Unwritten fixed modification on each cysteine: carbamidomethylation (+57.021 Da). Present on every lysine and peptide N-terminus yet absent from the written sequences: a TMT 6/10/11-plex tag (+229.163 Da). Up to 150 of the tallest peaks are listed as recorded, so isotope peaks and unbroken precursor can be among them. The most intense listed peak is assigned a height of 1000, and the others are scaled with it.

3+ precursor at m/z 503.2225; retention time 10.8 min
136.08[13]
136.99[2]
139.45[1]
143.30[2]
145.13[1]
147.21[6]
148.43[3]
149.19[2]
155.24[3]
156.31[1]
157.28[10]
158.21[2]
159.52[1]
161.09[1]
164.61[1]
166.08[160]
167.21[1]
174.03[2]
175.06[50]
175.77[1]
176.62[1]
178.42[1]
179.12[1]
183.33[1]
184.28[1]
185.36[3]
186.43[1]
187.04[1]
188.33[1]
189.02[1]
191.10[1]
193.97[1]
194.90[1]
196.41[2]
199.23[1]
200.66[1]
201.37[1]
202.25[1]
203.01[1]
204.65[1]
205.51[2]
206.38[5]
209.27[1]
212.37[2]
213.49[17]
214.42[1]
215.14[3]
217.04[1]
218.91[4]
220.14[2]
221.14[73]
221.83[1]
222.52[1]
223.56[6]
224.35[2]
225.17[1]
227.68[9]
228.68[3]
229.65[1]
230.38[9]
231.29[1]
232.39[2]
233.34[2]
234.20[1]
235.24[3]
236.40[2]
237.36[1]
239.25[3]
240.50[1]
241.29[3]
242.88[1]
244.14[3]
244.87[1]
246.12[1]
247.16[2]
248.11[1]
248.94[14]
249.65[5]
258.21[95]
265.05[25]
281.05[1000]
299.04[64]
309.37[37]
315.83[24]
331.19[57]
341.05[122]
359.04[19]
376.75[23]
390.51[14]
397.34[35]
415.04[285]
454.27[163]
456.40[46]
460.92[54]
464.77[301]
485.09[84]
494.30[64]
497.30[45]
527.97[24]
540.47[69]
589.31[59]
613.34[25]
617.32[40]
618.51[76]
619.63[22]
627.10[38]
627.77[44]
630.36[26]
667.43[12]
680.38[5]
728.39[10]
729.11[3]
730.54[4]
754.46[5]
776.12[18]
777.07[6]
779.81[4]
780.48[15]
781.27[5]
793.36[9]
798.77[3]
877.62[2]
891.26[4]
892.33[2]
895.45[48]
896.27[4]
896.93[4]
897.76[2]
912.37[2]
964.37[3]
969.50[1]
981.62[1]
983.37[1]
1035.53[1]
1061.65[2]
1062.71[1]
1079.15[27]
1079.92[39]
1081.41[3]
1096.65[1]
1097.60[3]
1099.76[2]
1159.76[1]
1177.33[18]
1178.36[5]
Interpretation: SHYYDS(ph)DRR (prob. 99%)
PTMs: phosphorylation on S6
Calculated mass: 1506.6456 Da
Share of listed intensity explained: 26%
Protein: Histone-lysine N-methyltransferase SETD2 (SETD2, Q9BYW2)
Species: Homo sapiens
Observed mass: 1506.646 Da
Peak labels: y(1) (175.06) | y(2) (331.19) | y(2)++ (166.08) | y(4) (613.34) | y(7)++ (527.97) | b(2) (454.27) | b(3) (617.32) | b(3)++ (309.37) | b(5) (895.45) | y(4)-H3PO4++ (258.21) | y(5)-H3PO4 (630.36) | y(5)-H3PO4++ (315.83) | y(6)-H3PO4++ (397.34) | b(7)-H3PO4++ (540.47) | b(8)-H3PO4++ (618.51) | p-H2O+++ (497.30) | b(5) 13C (896.27)

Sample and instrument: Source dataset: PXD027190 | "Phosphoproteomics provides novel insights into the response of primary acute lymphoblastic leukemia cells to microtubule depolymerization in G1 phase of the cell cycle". The material is from Homo sapiens. RIPA lysis, FASP trypsin/LysC digestion, TMT10-plex labelling, TiO2 and Fe-NTA phosphopeptide enrichment, basic pH RP fractionation into 18 super-fractions, nanoLC C18, Orbitrap Fusion Lumos SPS-MS3. Conditions of this sample: strain: ALL-5 primary acute lymphoblastic leukemia cells; material: cells (G1 phase, elutriated); health: acute lymphoblastic leukemia; medium: Iscove's Modified Dulbecco's Medium with supplements; extract: phosphopeptide enriched (TiO2 and Fe-NTA). The proteins were cleaved with trypsin. Measurements were performed with Orbitrap Fusion Lumos as the instrument. MS2 resolution: low (0.5 m/z tolerance).